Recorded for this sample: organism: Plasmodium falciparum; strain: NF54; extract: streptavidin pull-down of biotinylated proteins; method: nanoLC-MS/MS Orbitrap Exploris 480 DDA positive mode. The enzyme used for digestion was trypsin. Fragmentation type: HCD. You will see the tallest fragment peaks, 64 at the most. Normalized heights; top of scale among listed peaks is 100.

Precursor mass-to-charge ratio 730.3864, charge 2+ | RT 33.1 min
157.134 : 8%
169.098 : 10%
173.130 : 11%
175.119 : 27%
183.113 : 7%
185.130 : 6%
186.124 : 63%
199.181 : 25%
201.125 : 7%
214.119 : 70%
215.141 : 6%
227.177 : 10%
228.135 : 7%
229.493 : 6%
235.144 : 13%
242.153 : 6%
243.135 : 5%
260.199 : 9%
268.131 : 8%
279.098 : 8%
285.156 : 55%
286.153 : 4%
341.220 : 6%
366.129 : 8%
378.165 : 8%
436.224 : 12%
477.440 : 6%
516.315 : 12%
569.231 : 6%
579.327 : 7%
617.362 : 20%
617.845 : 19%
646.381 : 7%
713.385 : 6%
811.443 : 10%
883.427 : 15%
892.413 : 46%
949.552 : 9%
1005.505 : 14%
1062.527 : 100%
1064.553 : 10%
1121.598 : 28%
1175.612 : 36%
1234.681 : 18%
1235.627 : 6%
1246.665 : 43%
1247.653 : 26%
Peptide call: NVAIGIC(+57.02)DTLIDR 99%
PTMs: carbamidomethylation on C7; Formula: C61H106N18O21S; Backbone bonds with an ion: 8 of 12; Order not shown by the fragments: N1-V2, C7-D8, L10-D12
Explained peaks: 157.134 (int(AI-CO)) | 175.119 (y1) | 185.130 (int(AI)) | 186.124 (a2) | 214.119 (b2) | 215.141 (int(TL)) | 268.131 (b3-NH3) | 285.156 (b3) | 341.220 (int(VAIG)) | 516.315 (y4) | 617.362 (y5) | 892.413 (y7) | 1005.505 (y8) | 1062.527 (y9) | 1175.612 (y10)
Probable co-eluting peptide: LIIGDKEIFGISR, 2+, precursor 730.93. Ions: 227.177 (b2) | 579.327 (y5) | 949.552 (y8) | 1121.598 (y10) | 1234.681 (y11)